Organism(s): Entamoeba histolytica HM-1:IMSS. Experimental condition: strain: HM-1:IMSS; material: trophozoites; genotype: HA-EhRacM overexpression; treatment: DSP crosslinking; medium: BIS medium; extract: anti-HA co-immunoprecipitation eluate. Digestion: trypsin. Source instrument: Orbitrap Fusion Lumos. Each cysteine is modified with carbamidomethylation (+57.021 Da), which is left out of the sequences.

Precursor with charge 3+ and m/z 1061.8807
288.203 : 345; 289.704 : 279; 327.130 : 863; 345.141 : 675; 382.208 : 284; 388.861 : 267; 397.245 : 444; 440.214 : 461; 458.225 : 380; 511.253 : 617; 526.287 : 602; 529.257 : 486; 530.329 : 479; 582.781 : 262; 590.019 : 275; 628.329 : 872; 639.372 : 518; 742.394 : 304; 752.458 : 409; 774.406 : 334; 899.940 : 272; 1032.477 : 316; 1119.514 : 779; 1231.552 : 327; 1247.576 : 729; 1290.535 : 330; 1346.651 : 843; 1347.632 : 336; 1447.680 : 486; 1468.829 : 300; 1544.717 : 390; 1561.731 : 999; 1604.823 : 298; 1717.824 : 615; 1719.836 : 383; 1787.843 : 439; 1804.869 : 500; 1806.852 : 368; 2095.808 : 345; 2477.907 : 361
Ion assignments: y2 288.203, y4 530.329, y6 774.406, y8 1032.477, y9 1119.514, y10 1247.576, y11 1346.651, y12 1447.680, y13 1561.731, y15 1717.824, y16 1804.869, b3 345.141, b4 458.225, b5 529.257, b6 628.329, y13-NH3 1544.717, y16-NH3 1787.843, b3-H2O 327.130, b4-H2O 440.214, b5-H2O 511.253, internal VPTV 397.245, internal PTVVE 526.287, internal PTVVEI 639.372
Best match: ESQIAVPTVVEILSGVNTVQSEEEDEIIR (prob. 99%)
Elemental formula: C136H227N35O52
Precursor mass error: +0.3 ppm
Explained intensity: 71%
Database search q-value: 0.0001
Measured neutral mass: 3182.620 Da
Order not shown by the fragments: E1-Q3, P7-L13, G15-V16, E24-D25, E26-I27, I28-R29